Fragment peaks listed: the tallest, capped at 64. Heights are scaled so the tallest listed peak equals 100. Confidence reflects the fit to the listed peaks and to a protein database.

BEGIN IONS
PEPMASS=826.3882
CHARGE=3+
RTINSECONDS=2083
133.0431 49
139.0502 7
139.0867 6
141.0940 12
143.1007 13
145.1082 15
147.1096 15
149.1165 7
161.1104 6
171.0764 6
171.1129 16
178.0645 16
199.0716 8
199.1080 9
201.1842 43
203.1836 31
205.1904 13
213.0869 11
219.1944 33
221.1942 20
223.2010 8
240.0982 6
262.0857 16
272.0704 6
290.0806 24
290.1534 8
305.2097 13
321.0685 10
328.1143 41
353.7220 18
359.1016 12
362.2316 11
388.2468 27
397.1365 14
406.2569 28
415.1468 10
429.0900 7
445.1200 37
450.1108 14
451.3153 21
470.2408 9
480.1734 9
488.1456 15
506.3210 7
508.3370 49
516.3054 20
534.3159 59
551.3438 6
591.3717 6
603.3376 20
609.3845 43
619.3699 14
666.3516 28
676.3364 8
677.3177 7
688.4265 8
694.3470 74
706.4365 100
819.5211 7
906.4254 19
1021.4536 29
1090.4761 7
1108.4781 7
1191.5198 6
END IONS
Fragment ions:
m/z 451.3153: y1+
m/z 508.3370: y2+
m/z 609.3845: y3+
m/z 706.4365: y4+
m/z 353.7220: y4++
m/z 819.5211: y5+
m/z 406.2569: b1+
m/z 534.3159: b2+
m/z 694.3470: b3+
m/z 906.4254: b5+
m/z 1021.4536: b6+
m/z 1108.4781: b7+
m/z 591.3717: y3-H2O+
m/z 688.4265: y4-H2O+
m/z 516.3054: b2-H2O+
m/z 676.3364: b3-H2O+
m/z 677.3177: b3-NH3+
m/z 1090.4761: b7-H2O+
m/z 1191.5198: b8-H2O+
m/z 506.3210: a2+
m/z 666.3516: a3+
m/z 171.1129: internal PT-CO
m/z 199.1080: internal PT
m/z 213.0869: internal PD
m/z 262.0857: internal TC[Carbamidomethyl]
m/z 272.0704: internal C[Carbamidomethyl]E-H2O
m/z 290.0806: internal C[Carbamidomethyl]E
m/z 321.0685: internal C[Carbamidomethyl]C[Carbamidomethyl]
m/z 328.1143: internal PDD
m/z 415.1468: internal PDDS
m/z 450.1108: internal C[Carbamidomethyl]C[Carbamidomethyl]E
m/z 488.1456: internal C[Carbamidomethyl]PDD
m/z 133.0431: imm(C(cam))
m/z 305.2097: tag ion
Likeliest peptide: [iTRAQ8plex]-TQC[Carbamidomethyl]PDDSTC[Carbamidomethyl]C[Carbamidomethyl]ELPTGK[iTRAQ8plex]
Posterior probability: 99%
Chemical formula: C86[13C]14H165N27[15N]2O37S3
Error: -2.7 ppm
Matched intensity: 64%
Bonds covered: 11 of 15
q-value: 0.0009
Neutral mass: 2476.143 Da

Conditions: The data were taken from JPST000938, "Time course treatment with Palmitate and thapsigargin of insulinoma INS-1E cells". The sample was taken from Rattus rattus. Sample conditions: material: INS-1E insulinoma cells; strain: INS-1E. The digestion used trypsin. Tandem mass spectra were obtained on LTQ Orbitrap Velos by means of HCD fragmentation.